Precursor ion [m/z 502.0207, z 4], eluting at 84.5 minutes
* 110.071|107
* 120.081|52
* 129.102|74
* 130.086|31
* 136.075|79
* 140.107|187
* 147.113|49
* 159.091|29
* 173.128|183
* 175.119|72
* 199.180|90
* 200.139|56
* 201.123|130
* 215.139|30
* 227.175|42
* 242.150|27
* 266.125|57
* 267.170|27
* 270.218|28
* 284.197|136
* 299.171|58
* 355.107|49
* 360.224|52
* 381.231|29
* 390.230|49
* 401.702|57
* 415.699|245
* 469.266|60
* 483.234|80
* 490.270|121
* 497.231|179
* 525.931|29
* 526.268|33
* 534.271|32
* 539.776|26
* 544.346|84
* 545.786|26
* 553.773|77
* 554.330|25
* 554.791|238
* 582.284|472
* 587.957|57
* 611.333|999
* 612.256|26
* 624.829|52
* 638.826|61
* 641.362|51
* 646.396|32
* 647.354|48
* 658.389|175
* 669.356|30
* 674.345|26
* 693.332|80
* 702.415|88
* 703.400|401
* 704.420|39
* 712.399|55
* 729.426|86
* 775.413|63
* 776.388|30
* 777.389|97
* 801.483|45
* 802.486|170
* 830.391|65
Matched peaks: b10++ = 582.284, b7++ = 415.699, b8++ = 497.231, y5+ = 658.389, LGL internal = 284.197, imm H = 110.071, y6+ = 729.426, y4+ = 544.346, b6+ = 693.332, imm Y = 136.075, b9++ = 553.773, y1-H2O+ = 129.102, b7+ = 830.391, b11++ = 638.826, LAN internal = 299.171, b2+ = 266.125, y6-NH3+ = 712.399, y3+ = 360.224, y5-NH3+ = 641.362, y1+ = 147.113, y1-NH3+ = 130.086, GLA internal = 242.150, b12++ = 674.345
Best match: HQAQIDHYLGLANK(prop)NVK
Est. probability: 90%
Modifications: propionylation on K14
Molecular formula: C89H141N27O26
Monoisotopic mass: 2004.0541 Da
Species: Homo sapiens

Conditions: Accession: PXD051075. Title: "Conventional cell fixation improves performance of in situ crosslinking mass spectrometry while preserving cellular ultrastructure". Species listed for the study: Escherichia coli and Homo sapiens. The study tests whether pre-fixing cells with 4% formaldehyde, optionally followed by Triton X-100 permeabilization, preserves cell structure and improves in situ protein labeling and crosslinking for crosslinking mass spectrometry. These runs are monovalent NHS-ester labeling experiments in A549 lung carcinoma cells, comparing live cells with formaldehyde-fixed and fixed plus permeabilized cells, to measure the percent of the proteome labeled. Protein digestion was performed with trypsin. The instrument in this experiment was Orbitrap Eclipse; ions were fragmented by HCD.